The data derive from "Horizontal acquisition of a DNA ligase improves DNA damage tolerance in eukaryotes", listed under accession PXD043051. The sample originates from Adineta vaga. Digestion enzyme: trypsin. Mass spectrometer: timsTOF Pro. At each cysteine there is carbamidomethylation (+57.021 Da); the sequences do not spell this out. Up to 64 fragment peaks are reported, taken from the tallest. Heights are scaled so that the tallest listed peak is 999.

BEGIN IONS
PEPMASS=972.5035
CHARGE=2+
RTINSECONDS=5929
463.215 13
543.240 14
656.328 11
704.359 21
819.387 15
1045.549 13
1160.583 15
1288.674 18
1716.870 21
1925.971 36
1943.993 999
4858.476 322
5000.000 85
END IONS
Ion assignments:
m/z 463.22: y5
m/z 543.24: b5
m/z 656.33: b6
m/z 704.36: y7
m/z 819.39: y8
m/z 1045.55: y10
m/z 1160.58: y11
m/z 1288.67: y12
m/z 1716.87: y16
m/z 1943.99: p
Putative IDs:
- NLADEIKDLLDQLSDGGK 90%
Modified residues: none
Calculated mass: 1942.9848 Da
Bond coverage: 8 of 17
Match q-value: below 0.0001
Observed mass: 1942.992 Da
Residues whose order the peaks leave open: N1-L2, A3-E5, Q12-L13, S14-K18